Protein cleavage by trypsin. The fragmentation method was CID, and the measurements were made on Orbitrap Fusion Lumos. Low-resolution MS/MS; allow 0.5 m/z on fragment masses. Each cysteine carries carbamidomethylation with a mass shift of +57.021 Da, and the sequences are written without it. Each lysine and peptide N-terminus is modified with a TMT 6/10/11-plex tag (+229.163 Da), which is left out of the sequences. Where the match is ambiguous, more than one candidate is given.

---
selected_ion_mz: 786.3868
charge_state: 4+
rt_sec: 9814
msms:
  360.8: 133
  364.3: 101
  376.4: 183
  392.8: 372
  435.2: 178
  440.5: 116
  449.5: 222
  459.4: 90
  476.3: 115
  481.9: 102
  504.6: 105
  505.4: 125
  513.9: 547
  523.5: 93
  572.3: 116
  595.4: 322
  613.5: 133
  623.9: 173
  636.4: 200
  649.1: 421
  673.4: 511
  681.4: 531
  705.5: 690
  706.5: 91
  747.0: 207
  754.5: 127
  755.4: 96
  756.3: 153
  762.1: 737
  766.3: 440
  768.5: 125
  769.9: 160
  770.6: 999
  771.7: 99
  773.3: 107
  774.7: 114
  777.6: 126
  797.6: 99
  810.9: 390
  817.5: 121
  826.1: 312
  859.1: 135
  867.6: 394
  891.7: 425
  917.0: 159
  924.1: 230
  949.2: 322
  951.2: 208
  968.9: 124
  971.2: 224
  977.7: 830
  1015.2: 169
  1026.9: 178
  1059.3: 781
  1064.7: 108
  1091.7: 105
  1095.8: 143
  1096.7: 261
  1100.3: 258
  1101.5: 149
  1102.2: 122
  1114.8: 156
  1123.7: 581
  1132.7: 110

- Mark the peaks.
  376.4 [y1] | 523.5 [y2] | 636.4 [y3] | 773.3 [y4] | 649.1 [y8^2] | 705.5 [y9^2] | 762.1 [y10^2] | 826.1 [y11^2] | 891.7 [y12^2] | 949.2 [y13^2] | 977.7 [y14^2] | 1059.3 [y15^2] | 1123.7 [y16^2] | 476.3 [b2] | 613.5 [b3] | 364.3 [b4^2] | 392.8 [b5^2] | 449.5 [b6^2] | 513.9 [b7^2] | 623.9 [b9^2] | 681.4 [b10^2] | 747.0 [b11^2] | 810.9 [b12^2] | 867.6 [b13^2] | 924.1 [b14^2] | 595.4 [b8^2 or b3-H2O]

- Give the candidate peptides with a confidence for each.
  M[Oxidation]VHNGIEYGDMQLICEAYHLM[Oxidation]K
Chance of being right: 99%

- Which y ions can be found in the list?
  y1, y2, y3, y4, y8, y9, y10, y11, y12, y13, y14, y15 and y16.